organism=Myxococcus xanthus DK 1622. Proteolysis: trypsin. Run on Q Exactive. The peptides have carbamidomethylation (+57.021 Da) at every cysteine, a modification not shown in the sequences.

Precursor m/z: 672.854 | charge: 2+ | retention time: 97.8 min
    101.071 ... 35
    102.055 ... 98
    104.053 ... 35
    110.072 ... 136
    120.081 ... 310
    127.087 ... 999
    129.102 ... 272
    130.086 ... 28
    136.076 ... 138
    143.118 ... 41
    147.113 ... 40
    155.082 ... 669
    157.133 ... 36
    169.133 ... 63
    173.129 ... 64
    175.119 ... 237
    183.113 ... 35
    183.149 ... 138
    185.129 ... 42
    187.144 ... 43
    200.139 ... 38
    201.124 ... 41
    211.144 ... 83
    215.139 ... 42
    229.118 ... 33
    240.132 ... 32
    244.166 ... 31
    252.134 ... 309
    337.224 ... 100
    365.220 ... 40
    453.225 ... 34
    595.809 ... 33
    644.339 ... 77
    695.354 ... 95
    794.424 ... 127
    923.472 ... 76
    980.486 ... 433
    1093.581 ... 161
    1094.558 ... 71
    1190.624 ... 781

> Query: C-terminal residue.
Arginine, i.e. R.

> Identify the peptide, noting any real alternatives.
GPPLGEVLEFMR
Reliability: almost certain, 99%
Next best: none close

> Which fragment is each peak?
a2+	127.087
y10+	1190.624
b2+	155.082
y8+	980.486
Imm-F	120.081
b3+	252.134
y1+	175.119
y9+	1093.581
int(PL-CO)	183.149
y6+	794.424
a4+	337.224
Imm-E	102.055
y5+	695.354
int(PL)	211.144
y11++	644.339
y7+	923.472
int(EV-CO)	201.124
b4+	365.220
Imm-M	104.053
y3+	453.225
int(EV)	229.118
y10++	595.809

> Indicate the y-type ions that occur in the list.
y1, y3, y5, y6, y7, y8, y9, y10 and y11.

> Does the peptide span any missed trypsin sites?
Missed cleavages: none.